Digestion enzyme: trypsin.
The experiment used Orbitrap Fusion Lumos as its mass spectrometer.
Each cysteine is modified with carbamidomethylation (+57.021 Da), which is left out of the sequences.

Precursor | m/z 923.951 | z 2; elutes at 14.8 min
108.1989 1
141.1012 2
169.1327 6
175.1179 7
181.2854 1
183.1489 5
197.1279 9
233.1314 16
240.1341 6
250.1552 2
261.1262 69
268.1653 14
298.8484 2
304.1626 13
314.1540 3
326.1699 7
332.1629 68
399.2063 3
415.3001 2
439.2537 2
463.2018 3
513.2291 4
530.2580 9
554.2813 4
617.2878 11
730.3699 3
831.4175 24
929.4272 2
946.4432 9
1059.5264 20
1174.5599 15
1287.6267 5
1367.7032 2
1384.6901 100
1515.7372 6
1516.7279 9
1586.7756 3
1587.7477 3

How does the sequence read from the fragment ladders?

The neutral mass calculated from the precursor m/z 923.951 and charge 2+ is 1845.887 Da.

y ions: C-terminus first, starting mass water plus a proton (19.018):
y1 175.1179: +156.1001 = R
y2 304.1626: +129.0447 = E
y4 530.2580: +226.0954 = possibly E + P (order not shown)
y5 617.2878: +87.0298 = S
y6 730.3699: +113.0821 = L/I
y7 831.4175: +101.0476 = T
y8 946.4432: +115.0257 = D
y9 1059.5264: +113.0832 = L/I
y10 1174.5599: +115.0335 = D
y11 1287.6267: +113.0668 = L/I
y12 1384.6901: +97.0634 = P
y13 1515.7372: +131.0471 = M
y14 1586.7756: +71.0384 = A
Spacing between the final y ion and MH+: 260.12 = possibly L/I + M(+15.99), or P + Y (order not shown)

b ladder (N-terminus first), start = proton (1.007):
b2 261.1262: +260.1189 = possibly L/I + M(+15.99), or P + Y (order not shown)
b3 332.1629: +71.0367 = A
b4 463.2018: +131.0389 = M

Sequence with mass gaps: [260.1189 Da]AMPLDLDTLS[226.0954 Da]ER. Leu and Ile weigh the same, so both are written L.

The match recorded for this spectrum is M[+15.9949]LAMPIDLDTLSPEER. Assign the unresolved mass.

M[+15.9949]L accounts for the 260.1189 gap (calc. 260.119).
PE accounts for the 226.0954 gap (calc. 226.095).
Peptide mass: 1845.885 Da (calculated).

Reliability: 99%
Fragment assignments: y12 1384.6901, b2 261.1262, b3 332.1629, y7 831.4175, y9 1059.5264, a2 233.1314, y10 1174.5599, b3-64 268.1653, y2 304.1626, y5 617.2878, y8 946.4432, y4 530.2580, y13 M+1 1516.7279, b2-64 197.1279, y1 175.1179, internal PID 326.1699, y13 1515.7372, y11 1287.6267, y4-17 513.2291, internal PIDLD 554.2813, y6 730.3699, b4-64 399.2063, b4 463.2018, y14 1586.7756, b3-18 314.1540, internal PIDL 439.2537, y8-17 929.4272